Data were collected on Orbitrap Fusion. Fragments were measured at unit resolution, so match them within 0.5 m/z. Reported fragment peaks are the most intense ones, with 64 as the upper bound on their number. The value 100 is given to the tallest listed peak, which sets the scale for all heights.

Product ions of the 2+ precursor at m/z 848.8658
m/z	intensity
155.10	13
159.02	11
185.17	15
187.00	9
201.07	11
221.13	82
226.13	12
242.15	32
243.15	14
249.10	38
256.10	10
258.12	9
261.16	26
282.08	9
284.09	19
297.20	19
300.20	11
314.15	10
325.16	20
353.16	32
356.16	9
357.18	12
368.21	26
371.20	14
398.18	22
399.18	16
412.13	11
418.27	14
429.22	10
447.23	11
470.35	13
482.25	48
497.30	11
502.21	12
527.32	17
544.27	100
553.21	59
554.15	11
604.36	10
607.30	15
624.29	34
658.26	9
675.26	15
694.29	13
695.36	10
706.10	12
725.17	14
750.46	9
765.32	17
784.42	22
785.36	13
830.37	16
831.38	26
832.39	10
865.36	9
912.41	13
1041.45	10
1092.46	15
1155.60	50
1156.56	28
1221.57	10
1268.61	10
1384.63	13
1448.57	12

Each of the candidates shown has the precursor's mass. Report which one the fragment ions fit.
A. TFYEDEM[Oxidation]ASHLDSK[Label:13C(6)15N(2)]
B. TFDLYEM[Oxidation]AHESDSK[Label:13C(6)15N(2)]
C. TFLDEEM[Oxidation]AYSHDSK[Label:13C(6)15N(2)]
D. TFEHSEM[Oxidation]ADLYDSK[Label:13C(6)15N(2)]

A, which is TFYEDEM[Oxidation]ASHLDSK[Label:13C(6)15N(2)].

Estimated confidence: 99%
Labelled peaks: 221.13 (a2); 249.10 (b2); 242.15 (y2); 765.32 (y7); 607.30 (y5); 155.10 (y1); 470.35 (y4); 694.29 (y6); 912.41 (y8); 1448.57 (y12); 357.18 (y3); 412.13 (b3); 1041.45 (y9)